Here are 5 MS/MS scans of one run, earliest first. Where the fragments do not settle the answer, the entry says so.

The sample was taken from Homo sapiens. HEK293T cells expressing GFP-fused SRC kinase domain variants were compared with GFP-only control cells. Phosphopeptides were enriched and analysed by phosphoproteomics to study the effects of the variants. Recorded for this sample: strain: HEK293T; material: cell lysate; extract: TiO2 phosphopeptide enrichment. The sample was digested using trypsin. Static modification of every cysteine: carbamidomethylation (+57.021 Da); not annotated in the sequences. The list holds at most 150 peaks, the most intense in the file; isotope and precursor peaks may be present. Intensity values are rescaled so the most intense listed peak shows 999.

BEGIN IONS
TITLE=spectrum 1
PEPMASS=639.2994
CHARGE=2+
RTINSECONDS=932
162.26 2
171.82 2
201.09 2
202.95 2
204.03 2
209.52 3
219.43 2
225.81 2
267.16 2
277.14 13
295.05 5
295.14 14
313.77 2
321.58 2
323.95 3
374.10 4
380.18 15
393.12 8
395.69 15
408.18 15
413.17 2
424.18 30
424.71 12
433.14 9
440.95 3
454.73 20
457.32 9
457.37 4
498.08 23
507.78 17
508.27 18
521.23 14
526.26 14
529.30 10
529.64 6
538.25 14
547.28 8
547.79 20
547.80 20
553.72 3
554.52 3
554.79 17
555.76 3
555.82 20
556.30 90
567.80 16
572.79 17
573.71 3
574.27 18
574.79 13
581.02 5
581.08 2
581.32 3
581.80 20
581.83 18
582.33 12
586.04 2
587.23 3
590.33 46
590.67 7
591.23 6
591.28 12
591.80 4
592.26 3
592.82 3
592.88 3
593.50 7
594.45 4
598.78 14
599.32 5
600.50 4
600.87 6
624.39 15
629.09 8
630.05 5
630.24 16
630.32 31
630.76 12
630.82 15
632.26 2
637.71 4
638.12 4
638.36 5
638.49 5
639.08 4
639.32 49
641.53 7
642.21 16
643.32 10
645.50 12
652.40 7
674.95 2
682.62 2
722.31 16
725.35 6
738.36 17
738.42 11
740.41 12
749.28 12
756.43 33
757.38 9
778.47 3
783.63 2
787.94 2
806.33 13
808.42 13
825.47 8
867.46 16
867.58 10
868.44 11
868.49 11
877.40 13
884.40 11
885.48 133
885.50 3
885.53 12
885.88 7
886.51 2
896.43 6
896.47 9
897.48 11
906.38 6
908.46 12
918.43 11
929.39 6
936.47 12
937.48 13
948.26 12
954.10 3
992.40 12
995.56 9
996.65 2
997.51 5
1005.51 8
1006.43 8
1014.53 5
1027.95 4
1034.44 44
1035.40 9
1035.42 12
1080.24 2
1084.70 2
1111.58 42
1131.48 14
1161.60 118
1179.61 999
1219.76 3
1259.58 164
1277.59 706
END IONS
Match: S[Phospho]PQENLREPK
Posterior probability: 90%
Modified residues: phosphorylation on S1; Elemental formula: C50H85N16O21P; Calculated monoisotopic mass: 1276.5813 Da
Peaks accounted for: b3-H3PO4 = 295.14, b3 = 393.12, b4-H3PO4 = 424.18, y4 = 529.30, y6-H2O = 738.42, b6 = 749.28, y6 = 756.43, y7-H2O = 867.46, y7-NH3 = 868.44, y7 = 885.48, b9 = 1131.48, p = 1277.59

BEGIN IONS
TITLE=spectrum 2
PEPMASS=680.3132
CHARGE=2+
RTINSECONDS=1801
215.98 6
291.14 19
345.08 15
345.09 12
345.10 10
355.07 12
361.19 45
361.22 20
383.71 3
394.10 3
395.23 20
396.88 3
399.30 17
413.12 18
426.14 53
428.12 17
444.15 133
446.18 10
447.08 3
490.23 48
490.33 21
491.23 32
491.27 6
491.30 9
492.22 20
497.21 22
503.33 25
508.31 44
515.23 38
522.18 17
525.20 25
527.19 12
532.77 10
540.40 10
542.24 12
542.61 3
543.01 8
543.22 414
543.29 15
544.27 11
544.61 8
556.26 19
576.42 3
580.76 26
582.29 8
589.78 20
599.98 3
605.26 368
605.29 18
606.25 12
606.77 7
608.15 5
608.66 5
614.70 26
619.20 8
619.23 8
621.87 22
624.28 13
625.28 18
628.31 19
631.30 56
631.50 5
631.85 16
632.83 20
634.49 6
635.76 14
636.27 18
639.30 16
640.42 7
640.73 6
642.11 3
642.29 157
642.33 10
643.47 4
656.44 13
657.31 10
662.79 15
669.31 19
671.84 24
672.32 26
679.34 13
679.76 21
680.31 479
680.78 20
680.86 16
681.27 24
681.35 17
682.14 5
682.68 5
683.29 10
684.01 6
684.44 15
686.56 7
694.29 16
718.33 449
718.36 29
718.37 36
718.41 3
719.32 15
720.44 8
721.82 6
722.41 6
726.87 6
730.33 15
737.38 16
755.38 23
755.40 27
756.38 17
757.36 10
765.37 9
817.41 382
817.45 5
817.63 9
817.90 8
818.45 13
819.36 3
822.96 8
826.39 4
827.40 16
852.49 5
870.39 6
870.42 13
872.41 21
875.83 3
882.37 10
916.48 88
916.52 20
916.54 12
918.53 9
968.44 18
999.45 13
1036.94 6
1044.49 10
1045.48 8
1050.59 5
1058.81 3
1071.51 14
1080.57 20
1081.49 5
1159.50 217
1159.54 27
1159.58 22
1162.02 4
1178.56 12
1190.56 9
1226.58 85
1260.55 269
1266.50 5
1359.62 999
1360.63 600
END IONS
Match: VTY[Phospho]VVLDEADR
Posterior probability: 99%
Modified residues: phosphorylation on Y3; Elemental formula: C56H91N14O23P; Calculated monoisotopic mass: 1358.6119 Da
Peaks accounted for: y3 = 361.19, b3-H2O = 426.14, b3 = 444.15, y4 = 490.23, a4 = 515.23, b4-H2O = 525.20, b4 = 543.22, y5 = 605.26, b5-H2O = 624.28, b5 = 642.29, p^2+ = 680.31, y6 = 718.33, b6-H2O = 737.38, b6 = 755.38, b6 isotope = 756.38, y7 = 817.41, b7 = 870.39, y8 = 916.48, b8 = 999.45, y9 = 1159.50, y10 = 1260.55, p = 1359.62, p isotope = 1360.63

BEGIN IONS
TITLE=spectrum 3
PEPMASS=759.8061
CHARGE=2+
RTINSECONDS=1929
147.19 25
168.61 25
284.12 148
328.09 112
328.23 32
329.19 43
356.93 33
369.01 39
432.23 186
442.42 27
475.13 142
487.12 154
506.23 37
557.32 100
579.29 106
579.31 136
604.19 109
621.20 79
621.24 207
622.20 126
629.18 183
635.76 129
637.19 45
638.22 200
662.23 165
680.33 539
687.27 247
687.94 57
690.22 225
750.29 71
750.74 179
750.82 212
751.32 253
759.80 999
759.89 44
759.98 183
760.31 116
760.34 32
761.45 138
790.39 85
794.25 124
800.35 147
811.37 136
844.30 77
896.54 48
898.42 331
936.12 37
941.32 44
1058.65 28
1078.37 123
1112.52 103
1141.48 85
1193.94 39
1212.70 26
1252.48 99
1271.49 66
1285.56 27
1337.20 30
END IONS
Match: FTEY[Phospho]SMTSSVMR
Posterior probability: 85%
Runners-up: FT[Phospho]EYSMTSSVMR (5%)
These differ only in where the modification sits.
Modified residues: phosphorylation on Y4; Elemental formula: C61H96N15O24PS2; Calculated monoisotopic mass: 1517.5932 Da
Peaks accounted for (best match): y5 = 579.29, b4 = 621.20, y10^2+ = 635.76, y6 = 680.33, b5-H2O = 690.22, p^2+ = 759.80, p^2+ isotope = 760.31, y7 = 811.37, y8 = 898.42, y10-H2O = 1252.48

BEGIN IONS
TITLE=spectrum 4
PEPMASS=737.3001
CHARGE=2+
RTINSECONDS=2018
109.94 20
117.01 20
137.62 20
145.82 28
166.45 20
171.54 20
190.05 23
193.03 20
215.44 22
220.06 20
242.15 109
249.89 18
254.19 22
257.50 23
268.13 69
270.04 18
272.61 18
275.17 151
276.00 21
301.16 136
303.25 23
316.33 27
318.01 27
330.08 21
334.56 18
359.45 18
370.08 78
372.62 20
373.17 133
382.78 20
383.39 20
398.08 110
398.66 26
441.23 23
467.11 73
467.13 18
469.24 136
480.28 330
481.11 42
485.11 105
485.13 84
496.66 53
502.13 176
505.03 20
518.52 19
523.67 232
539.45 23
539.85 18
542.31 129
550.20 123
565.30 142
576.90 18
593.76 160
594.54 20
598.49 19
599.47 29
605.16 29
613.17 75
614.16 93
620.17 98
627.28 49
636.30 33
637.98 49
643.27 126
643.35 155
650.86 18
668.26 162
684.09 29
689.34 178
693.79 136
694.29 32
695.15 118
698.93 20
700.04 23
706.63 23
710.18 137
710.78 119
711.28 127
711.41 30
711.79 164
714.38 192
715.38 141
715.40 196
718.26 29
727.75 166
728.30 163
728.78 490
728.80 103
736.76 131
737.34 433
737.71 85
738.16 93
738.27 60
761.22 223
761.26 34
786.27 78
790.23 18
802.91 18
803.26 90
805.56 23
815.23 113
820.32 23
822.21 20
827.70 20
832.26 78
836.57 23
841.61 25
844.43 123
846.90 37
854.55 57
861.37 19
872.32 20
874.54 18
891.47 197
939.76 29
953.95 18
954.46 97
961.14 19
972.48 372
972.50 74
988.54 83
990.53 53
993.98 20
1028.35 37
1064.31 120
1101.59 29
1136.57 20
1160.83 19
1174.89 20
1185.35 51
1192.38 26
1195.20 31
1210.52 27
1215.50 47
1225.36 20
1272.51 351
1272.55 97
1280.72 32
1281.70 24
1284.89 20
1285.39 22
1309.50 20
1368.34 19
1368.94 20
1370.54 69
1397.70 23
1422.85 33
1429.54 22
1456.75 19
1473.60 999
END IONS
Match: SNGY[Phospho]EEAYSVFK
Posterior probability: 99%
Modified residues: phosphorylation on Y4; Elemental formula: C63H89N14O25P; Calculated monoisotopic mass: 1472.5861 Da
Peaks accounted for: y4 = 480.28, b4-NH3 = 485.11, b4 = 502.13, b5-H2O = 613.17, b5-NH3 = 614.16, y5 = 643.35, y11^2+ = 693.79, y11^2+ isotope = 694.29, y6 = 714.38, y6 isotope = 715.38, p-H2O^2+ = 728.30, p-NH3^2+ = 728.78, p-H2O^2+ isotope = 728.80, y8-H2O = 954.46, y8 = 972.48, b9-NH3 = 1064.31, y9 = 1215.50, y10 = 1272.51, b11-H2O = 1309.50, p = 1473.60

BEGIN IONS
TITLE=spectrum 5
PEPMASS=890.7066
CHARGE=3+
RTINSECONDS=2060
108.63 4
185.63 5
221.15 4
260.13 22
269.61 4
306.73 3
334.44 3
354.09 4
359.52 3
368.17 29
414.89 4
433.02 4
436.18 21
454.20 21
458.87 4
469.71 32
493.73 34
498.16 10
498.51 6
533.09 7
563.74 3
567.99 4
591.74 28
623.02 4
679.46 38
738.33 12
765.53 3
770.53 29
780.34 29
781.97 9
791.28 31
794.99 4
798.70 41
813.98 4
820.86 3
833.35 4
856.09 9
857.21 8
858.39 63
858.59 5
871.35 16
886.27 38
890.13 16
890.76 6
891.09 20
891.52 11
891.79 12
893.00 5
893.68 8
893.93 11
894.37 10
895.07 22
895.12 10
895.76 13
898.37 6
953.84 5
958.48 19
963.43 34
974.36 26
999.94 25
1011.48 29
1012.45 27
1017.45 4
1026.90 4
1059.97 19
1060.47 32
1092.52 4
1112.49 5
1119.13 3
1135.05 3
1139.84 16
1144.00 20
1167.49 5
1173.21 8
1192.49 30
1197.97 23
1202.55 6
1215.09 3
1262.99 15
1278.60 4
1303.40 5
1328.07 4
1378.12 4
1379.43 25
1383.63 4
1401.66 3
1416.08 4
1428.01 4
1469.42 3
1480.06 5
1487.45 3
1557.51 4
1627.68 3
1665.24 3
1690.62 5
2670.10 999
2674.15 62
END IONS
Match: TGEPS[Phospho]PPHDILHEPPDVVS[Phospho]DDEK
Posterior probability: 45%
Runners-up: T[Phospho]GEPSPPHDILHEPPDVVS[Phospho]DDEK (10%); other (45%)
These differ only in where the modification sits.
Peaks accounted for (best match): y7^2+ = 436.18, b5-H3PO4 = 454.20, y13^2+ = 780.34, y7 = 871.35, y18^2+ = 1059.97, y18^2+ isotope = 1060.47, b21^2+ = 1197.97, p = 2670.10